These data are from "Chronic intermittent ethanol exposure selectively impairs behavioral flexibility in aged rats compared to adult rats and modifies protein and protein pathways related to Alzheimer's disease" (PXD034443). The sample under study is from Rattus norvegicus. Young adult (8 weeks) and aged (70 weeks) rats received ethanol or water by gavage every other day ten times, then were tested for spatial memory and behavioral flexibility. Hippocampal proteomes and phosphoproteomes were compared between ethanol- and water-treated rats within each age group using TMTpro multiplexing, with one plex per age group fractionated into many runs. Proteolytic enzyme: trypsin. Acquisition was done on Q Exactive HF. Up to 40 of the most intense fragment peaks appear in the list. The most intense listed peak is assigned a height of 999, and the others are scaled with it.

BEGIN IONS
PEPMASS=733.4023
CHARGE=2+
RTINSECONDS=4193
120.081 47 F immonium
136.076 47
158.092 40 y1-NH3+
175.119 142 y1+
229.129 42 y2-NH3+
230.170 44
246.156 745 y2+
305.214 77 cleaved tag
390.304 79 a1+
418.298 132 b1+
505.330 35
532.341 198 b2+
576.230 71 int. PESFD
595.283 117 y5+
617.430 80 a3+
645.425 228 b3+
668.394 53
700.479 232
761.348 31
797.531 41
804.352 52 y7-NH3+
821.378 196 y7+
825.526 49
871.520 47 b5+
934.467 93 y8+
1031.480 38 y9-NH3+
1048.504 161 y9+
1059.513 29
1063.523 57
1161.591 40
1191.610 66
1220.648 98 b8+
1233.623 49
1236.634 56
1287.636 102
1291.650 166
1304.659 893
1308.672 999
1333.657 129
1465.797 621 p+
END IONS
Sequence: [TMTpro]-INLPESFDAR - 0.99
Chemical formula: C59[13C]7H105N15[15N]2O20 | Error: +0.2 ppm | Share of listed intensity explained: 51% | Bond coverage: 6 of 9 | Stretches of unproven order: P4-E5, S6-D8